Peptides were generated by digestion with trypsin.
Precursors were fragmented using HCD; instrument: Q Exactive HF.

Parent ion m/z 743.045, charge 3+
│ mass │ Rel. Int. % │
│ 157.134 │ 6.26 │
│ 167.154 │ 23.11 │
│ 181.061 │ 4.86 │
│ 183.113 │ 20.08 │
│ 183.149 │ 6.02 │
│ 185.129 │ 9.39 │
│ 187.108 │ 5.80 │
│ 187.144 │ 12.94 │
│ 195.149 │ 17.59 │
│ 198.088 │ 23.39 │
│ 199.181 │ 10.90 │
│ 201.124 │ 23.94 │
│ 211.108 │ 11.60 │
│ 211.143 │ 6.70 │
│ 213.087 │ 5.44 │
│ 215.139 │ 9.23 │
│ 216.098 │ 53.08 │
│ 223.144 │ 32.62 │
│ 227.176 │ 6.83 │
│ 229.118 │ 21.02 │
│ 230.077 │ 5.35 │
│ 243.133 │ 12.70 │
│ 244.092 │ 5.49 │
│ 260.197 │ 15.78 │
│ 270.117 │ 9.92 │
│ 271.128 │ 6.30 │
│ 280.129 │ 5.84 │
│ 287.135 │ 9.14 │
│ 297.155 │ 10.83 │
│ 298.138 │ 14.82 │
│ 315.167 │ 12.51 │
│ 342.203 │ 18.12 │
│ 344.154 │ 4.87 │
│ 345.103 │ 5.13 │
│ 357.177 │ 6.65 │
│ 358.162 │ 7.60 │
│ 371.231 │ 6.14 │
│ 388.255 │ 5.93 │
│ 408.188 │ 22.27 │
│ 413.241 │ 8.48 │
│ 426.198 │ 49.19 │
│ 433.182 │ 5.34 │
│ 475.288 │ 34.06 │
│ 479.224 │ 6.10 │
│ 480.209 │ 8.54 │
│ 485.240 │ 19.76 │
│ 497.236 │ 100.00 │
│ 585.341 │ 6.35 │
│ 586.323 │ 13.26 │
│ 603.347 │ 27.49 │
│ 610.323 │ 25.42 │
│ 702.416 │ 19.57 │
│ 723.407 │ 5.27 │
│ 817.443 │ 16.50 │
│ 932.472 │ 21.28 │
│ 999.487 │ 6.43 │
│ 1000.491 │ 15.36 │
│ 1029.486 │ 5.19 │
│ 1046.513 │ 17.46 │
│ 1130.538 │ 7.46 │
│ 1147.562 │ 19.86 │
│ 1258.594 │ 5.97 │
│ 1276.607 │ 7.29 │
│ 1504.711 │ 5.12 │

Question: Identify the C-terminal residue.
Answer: Lysine (K).

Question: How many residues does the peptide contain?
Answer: Number of residues: 20.

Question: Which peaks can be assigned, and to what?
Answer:
260.20	y2 +LK
388.26	y3 +Q
475.29	y4 +S
603.35	y5 +Q
702.42	y6 +V
817.44	y7 +D
932.47	y8 +D
1046.51	y9 +N
1147.56	y10 +T
1276.61	y11 +E
1504.71	y13 +DL
211.11	b2 +[-17.0265]-QV
298.14	b3 +S
426.20	b4 +Q
497.24	b5 +A
610.32	b6 +L
723.41	b7 +I
371.23	y3-NH3
585.34	y5-H2O
586.32	y5-NH3
1029.49	y9-NH3
1130.54	y10-NH3
1258.59	y11-H2O
1000.49	y18-NH3 2+
280.13	b3-H2O
408.19	b4-H2O
479.22	b5-H2O
480.21	b5-NH3
183.11	a2
157.13	internal AL-CO
185.13	internal AL
187.11	internal VS
198.09	internal SQ-H2O
199.18	internal LI-CO
201.12	internal ID-CO
215.14	internal LE-CO
216.10	internal SQ
227.18	internal LI
229.12	internal ID
230.08	internal ND
243.13	internal LE
287.14	internal SQA
297.16	internal VSQ-H2O
315.17	internal VSQ
342.20	internal LID
344.15	internal QSQ
345.10	internal NDD
358.16	internal DLE
413.24	internal ALID

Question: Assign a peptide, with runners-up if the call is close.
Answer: [-17.0265]-QVSQALIDLETNDDVQSQLK
P(correct): 99%

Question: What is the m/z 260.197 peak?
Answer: The m/z 260.197 peak is y2, meaning the last 2 residues (LK), charge 1+.

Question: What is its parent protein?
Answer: Small ribosomal subunit protein eS7 (rps-7, Q23312, Caenorhabditis elegans), residues 22 to 41.